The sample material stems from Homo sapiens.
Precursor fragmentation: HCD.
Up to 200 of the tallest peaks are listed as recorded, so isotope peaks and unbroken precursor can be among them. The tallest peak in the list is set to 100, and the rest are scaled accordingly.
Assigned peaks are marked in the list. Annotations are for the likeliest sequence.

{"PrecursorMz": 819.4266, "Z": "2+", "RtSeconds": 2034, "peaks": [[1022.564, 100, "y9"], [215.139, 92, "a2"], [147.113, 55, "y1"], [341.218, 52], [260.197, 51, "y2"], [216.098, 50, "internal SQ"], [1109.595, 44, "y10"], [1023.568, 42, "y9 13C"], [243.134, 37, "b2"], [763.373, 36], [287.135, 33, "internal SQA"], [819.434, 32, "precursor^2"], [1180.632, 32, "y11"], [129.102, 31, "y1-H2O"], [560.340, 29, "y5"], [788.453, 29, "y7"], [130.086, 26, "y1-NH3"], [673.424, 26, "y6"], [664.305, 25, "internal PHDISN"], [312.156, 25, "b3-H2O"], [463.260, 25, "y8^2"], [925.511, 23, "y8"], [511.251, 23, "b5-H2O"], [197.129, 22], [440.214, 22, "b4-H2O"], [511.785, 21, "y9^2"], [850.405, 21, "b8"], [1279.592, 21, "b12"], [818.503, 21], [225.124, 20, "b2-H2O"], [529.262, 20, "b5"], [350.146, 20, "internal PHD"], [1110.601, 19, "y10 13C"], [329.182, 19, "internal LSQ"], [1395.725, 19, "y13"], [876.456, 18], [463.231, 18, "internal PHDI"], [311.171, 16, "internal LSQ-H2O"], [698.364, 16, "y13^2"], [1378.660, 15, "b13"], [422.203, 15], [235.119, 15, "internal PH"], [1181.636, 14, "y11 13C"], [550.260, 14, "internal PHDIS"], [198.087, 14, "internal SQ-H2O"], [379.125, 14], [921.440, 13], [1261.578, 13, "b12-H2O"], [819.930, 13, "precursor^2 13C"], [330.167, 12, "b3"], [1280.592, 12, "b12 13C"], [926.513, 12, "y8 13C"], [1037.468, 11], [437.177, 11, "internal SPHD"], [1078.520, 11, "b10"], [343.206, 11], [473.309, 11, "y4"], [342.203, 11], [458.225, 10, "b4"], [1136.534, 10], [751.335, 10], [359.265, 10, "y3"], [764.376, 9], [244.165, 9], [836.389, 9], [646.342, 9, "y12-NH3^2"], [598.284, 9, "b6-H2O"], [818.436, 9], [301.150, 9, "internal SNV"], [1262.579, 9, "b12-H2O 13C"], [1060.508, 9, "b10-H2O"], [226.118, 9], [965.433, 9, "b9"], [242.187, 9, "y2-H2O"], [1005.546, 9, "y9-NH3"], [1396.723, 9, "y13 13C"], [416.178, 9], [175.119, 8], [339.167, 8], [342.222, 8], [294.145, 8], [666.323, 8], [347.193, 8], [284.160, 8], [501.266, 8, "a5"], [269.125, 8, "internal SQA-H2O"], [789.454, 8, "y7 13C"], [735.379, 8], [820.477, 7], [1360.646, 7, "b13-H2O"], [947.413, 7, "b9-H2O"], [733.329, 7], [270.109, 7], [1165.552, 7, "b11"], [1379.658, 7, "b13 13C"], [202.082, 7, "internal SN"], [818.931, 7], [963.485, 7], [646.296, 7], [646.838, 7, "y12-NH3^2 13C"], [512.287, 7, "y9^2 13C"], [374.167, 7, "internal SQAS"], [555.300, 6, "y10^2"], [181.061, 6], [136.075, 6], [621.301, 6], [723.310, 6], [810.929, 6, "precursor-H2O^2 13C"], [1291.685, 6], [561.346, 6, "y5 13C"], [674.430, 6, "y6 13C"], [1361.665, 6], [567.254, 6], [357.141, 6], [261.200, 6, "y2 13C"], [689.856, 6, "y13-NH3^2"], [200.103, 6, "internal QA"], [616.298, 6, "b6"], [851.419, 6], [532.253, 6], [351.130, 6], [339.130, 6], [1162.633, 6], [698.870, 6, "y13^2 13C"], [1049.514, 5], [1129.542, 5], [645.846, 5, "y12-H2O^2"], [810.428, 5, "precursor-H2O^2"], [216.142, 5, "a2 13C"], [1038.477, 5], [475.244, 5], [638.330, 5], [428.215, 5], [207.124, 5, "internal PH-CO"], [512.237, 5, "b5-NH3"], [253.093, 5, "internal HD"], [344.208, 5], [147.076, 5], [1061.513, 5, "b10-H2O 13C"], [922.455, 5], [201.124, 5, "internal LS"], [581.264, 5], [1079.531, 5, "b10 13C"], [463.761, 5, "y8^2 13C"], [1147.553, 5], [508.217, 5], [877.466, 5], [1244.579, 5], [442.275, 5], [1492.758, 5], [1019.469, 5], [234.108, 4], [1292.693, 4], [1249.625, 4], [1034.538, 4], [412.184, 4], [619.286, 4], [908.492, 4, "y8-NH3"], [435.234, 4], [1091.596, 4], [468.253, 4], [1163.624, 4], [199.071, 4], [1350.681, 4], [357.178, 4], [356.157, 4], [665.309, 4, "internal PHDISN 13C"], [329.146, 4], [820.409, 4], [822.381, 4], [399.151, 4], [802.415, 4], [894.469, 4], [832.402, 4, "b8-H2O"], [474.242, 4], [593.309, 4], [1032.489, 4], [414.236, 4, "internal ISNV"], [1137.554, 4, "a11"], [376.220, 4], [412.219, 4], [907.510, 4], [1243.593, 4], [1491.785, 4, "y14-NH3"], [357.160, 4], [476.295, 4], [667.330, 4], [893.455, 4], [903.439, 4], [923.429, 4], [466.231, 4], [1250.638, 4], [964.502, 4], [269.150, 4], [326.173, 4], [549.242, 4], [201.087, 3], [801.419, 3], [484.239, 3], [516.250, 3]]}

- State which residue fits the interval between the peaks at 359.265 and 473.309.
  The gap is 114.044, which matches asparagine (N), residue mass 114.043.

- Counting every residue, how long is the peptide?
  Residues: 15.

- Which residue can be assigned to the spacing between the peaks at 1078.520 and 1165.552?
  Delta = 87.032; match: serine (S) (residue mass 87.032).

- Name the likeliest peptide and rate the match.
  ELSQASPHDISNVLK
Assignment confidence: 0.99
Alternative assignments: n/a

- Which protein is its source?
  Rho GTPase-activating protein 45 (ARHGAP45, Q92619), residues 820 to 834.

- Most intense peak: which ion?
  m/z 1022.564 is labelled y9, which refers to the last 9 residues (PHDISNVLK), charge 1+.